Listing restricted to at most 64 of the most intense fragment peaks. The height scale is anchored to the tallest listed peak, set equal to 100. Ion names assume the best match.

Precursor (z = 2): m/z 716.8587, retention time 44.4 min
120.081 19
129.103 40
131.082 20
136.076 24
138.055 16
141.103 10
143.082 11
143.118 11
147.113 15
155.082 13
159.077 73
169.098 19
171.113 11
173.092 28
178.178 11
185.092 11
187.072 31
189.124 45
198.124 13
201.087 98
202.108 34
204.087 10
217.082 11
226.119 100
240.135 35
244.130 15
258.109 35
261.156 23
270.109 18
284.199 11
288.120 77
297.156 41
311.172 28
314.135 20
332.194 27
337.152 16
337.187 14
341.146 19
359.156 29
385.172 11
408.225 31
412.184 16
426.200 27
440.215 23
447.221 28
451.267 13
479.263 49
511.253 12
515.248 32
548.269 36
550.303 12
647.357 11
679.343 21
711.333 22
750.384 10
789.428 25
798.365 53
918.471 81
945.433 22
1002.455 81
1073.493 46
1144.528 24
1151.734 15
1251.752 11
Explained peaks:
- y5, 515.248
- b2, 169.098
- b3, 240.135
- b4, 337.187
- b5, 408.225
- b6, 479.263
- b8, 647.357
- b10, 789.428
- b11, 918.471
- y2-H2O, 201.087
- a2, 141.103
- a6, 451.267
- int. PQA, 297.156
- int. APAA, 311.172
- int. AEPQ, 426.200
- int. PAAAE, 440.215
Top candidate: APAPAAPAAAEPQAEA
Estimated probability: 0.99
PTMs: none; Precursor error: +2.4 ppm; Bond coverage: 8 of 15; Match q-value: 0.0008; Protein: Brain acid soluble protein 1 (Basp1, Q91XV3); Position in protein: 196-211; Protein's organism: Mus musculus; Measured neutral mass: 1431.703 Da; Termini: one end was not made by the enzyme; Stretches of unproven order: A1-P2, P7-A8, P12-A16

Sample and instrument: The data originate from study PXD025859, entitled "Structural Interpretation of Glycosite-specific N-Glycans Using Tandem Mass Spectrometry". Sample conditions: organism: Mus musculus; material: brain; treatment: sialidase. Protein cleavage by trypsin. Instrument: Orbitrap Fusion Lumos (fragmentation by HCD).